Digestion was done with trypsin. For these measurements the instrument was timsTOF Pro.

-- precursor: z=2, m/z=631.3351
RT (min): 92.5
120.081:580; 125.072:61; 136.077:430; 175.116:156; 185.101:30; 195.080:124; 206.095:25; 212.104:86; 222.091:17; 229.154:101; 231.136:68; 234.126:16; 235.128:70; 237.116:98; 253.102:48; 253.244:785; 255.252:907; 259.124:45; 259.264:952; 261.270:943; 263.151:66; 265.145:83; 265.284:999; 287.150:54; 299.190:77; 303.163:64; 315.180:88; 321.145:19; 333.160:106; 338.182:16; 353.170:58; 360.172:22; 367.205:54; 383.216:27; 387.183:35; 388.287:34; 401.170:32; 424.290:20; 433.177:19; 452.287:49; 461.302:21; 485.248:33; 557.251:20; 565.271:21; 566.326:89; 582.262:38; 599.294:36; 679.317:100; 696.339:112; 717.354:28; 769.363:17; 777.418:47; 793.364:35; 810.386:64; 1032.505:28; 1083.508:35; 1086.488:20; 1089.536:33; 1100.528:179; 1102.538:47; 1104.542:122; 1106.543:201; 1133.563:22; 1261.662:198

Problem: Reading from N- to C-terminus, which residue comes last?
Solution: The residue is arginine (R).

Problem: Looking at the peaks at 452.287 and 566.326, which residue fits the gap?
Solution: The residue mass of asparagine (N) is 114.043, which matches the gap of 114.039.

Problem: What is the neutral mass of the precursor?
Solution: 1260.656 Da, obtained as 2 × (m/z − 1.00728).

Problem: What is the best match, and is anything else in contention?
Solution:
* (+304.21)-FNPNFYR - 99%

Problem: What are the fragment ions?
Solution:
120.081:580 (immonium F); 125.072:61 (unknown); 136.077:430 (immonium Y); 175.116:156 (y1); 185.101:30 (unknown); 195.080:124 (unknown); 206.095:25 (unknown); 212.104:86 (unknown); 222.091:17 (unknown); 229.154:101 (unknown); 231.136:68 (unknown); 234.126:16 (unknown); 235.128:70 (unknown); 237.116:98 (unknown); 253.102:48 (unknown); 253.244:785 (unknown); 255.252:907 (unknown); 259.124:45 (unknown); 259.264:952 (unknown); 261.270:943 (unknown); 263.151:66 (unknown); 265.145:83 (unknown); 265.284:999 (unknown); 287.150:54 (unknown); 299.190:77 (unknown); 303.163:64 (unknown); 315.180:88 (unknown); 321.145:19 (unknown); 333.160:106 (unknown); 338.182:16 (y2); 353.170:58 (unknown); 360.172:22 (unknown); 367.205:54 (unknown); 383.216:27 (unknown); 387.183:35 (unknown); 388.287:34 (unknown); 401.170:32 (unknown); 424.290:20 (a1); 433.177:19 (unknown); 452.287:49 (b1); 461.302:21 (unknown); 485.248:33 (y3); 557.251:20 (unknown); 565.271:21 (unknown); 566.326:89 (b2); 582.262:38 (y4-NH3); 599.294:36 (y4); 679.317:100 (y5-NH3); 696.339:112 (y5); 717.354:28 (unknown); 769.363:17 (unknown); 777.418:47 (b4); 793.364:35 (y6-NH3); 810.386:64 (y6); 1032.505:28 (unknown); 1083.508:35 (unknown); 1086.488:20 (unknown); 1089.536:33 (unknown); 1100.528:179 (unknown); 1102.538:47 (unknown); 1104.542:122 (unknown); 1106.543:201 (unknown); 1133.563:22 (unknown); 1261.662:198 (precursor)

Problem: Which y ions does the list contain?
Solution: y1, y2, y3, y4, y5 and y6.

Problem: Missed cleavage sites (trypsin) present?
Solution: None.

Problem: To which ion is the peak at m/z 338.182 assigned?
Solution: That's y2 at m/z 338.182, in other words the last 2 residues (YR), charge 1+.

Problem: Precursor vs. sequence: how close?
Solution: The theoretical value, m/z 631.3361, yields a relative error of -1.5 ppm.